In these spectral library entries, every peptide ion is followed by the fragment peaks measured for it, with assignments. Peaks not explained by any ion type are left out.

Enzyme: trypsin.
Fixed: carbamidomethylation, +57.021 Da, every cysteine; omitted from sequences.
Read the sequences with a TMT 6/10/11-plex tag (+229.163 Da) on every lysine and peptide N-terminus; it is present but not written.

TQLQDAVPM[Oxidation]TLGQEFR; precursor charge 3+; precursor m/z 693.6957
  815.444  1000 "b5"
  459.275  617 "b2"
  230.170  566 "whole tag"
  886.480  549 "b6"
  1030.529  531 "y9-CH4SO"
  572.359  454 "b3"
  850.436  305 "y7"
  636.308  289 "y5"
  985.549  263 "b7"
  322.186  238 "y2"
  175.119  141 "y1"
  700.418  130 "b4"
  749.387  129 "y6"
  383.191  129 "int. DAVP"
  331.216  129 "b1"
  933.477  121 "y8-CH4SO"
  957.555  109 "a7"
Assignment confidence: 99%

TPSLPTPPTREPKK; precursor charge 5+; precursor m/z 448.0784
  470.965  1000 "y8+++"
  515.302  627 "b3"
  497.292  365 "b3-H2O"
  331.217  361 "b1"
  705.945  338 "y8++"
  230.170  312 "whole tag"
  171.113  262 "int. PT-CO"
  628.386  251 "b4"
  536.999  231 "y10+++"
  504.648  183 "y9+++"
  438.615  161 "y7+++"
  487.308  148 "a3"
  600.390  147 "a4"
  657.419  143 "y7++"
  415.796  136 "y3++"
  648.905  128 "y7-NH3++"
  376.276  104 "y1"
  181.097  101 "int. PT-H2O"
  199.108  90 "int. PT"
  303.223  87 "a1"
  756.470  54 "y9++"
  697.430  52 "y8-NH3++"
Assignment confidence: 99%